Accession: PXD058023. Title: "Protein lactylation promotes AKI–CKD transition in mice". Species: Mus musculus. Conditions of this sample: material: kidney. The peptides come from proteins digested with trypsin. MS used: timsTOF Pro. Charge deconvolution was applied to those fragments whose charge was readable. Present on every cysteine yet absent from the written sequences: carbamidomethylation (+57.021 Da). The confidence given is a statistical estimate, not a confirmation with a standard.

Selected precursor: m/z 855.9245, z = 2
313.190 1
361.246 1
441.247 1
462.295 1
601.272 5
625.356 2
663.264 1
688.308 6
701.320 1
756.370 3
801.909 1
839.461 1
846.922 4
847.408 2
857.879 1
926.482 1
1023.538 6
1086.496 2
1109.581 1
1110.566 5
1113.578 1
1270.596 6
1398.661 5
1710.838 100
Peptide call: AGALQCSPSDVYTK[hydroxyisobutyryl]K
Probability correct: 0.90
Close rivals: none
Elemental formula: C73H119N19O26S
Calculated mass: 1709.8294 Da
Error: +2.9 ppm
Bond coverage: 10 of 14
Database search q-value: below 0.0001
From protein: Talin-1 (Tln1, P26039)
Position in protein: 1934-1948
Taxon: Mus musculus
Assignments: 313.190 b4; 361.246 y2; 441.247 b5; 462.295 y3; 601.272 b6; 625.356 y4; 688.308 b7; 756.370 y12^2+; 839.461 y6; 846.922 parent-H2O^2+; 847.408 parent-NH3^2+; 926.482 y7; 1023.538 y8; 1086.496 b11; 1110.566 y9; 1270.596 y10; 1398.661 y11; 1710.838 parent